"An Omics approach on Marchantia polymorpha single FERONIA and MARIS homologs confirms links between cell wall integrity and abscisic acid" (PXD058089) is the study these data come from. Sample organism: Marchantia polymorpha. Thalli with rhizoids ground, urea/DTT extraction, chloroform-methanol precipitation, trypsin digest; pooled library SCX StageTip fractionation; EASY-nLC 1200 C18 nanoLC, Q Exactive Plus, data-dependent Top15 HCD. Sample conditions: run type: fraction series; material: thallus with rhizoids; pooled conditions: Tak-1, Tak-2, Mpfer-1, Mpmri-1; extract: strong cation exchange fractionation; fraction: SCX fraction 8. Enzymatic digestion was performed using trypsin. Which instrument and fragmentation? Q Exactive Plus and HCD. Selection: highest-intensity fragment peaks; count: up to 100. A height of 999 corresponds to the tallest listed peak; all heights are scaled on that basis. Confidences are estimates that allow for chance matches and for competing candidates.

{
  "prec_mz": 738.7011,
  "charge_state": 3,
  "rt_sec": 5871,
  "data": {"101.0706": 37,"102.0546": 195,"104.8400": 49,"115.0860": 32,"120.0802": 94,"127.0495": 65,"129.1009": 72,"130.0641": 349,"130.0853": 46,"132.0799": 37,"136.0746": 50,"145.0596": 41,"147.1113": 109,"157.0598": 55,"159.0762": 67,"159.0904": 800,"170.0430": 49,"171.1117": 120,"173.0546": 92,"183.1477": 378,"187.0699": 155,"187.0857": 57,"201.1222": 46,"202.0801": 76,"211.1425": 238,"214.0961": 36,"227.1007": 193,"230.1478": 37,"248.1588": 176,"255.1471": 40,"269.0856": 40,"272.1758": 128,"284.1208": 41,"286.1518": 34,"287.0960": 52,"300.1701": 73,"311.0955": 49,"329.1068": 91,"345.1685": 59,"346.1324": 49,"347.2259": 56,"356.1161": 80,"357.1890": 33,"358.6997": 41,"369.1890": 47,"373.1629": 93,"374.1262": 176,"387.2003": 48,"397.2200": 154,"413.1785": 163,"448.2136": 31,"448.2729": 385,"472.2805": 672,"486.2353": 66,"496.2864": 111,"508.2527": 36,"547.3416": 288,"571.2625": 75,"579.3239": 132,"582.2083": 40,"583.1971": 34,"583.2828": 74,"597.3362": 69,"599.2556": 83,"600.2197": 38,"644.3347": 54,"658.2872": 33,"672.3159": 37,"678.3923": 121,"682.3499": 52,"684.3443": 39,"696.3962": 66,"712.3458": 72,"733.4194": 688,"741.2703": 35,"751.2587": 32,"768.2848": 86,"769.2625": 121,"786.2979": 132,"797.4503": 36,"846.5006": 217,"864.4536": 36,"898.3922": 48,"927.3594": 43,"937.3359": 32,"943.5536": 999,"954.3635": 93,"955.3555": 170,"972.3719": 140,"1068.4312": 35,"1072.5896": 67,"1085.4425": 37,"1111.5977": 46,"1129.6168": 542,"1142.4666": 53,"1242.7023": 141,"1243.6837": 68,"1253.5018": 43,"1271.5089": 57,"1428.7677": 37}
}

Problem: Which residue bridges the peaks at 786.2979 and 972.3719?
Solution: Observed difference: 186.0740. Matching residue: tryptophan (W). Residue mass: 186.0793.

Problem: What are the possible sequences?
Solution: GDNSPEWWLGEPLWVTVTK
Match probability: 99%

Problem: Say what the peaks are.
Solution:
immonium E: 102.0546
y(1)-H2O+: 129.1009
y(1)-NH3+: 130.0853
a(2)+: 145.0596
y(1)+: 147.1113
int GE-CO: 159.0762
immonium W: 159.0904
int LG: 171.1117
b(2)+: 173.0546
int PL-CO: 183.1477
int GE: 187.0699
int VT: 201.1222
int NS: 202.0801
int PL: 211.1425
int PE: 227.1007
y(2)-H2O+: 230.1478
y(2)+: 248.1588
b(3)-H2O+: 269.0856
int WL-CO: 272.1758
int GEP: 284.1208
int WV: 286.1518
b(3)+: 287.0960
int WL: 300.1701
int WW-CO: 345.1685
a(4)+: 346.1324
y(3)+: 347.2259
b(4)-H2O+: 356.1161
int WLG: 357.1890
y(6)-NH3++: 358.6997
int WVT-H2O: 369.1890
int WW: 373.1629
b(4)+: 374.1262
int WVT: 387.2003
int PLW: 397.2200
int PEW: 413.1785
y(4)+: 448.2729
y(8)++: 472.2805
int PLWV: 496.2864
y(5)+: 547.3416
b(6)-H2O+: 582.2083
b(6)-NH3+: 583.1971
int PLWVT: 597.3362
int PEWW: 599.2556
b(6)+: 600.2197
y(6)+: 733.4194
b(7)-H2O+: 768.2848
b(7)-NH3+: 769.2625
b(7)+: 786.2979
y(7)+: 846.5006
y(8)+: 943.5536
b(8)-H2O+: 954.3635
b(8)-NH3+: 955.3555
b(8)+: 972.3719
b(9)-NH3+: 1068.4312
y(9)+: 1072.5896
y(10)-H2O+: 1111.5977
y(10)+: 1129.6168
y(11)+: 1242.7023
b(11)-H2O+: 1253.5018
b(11)+: 1271.5089
y(12)+: 1428.7677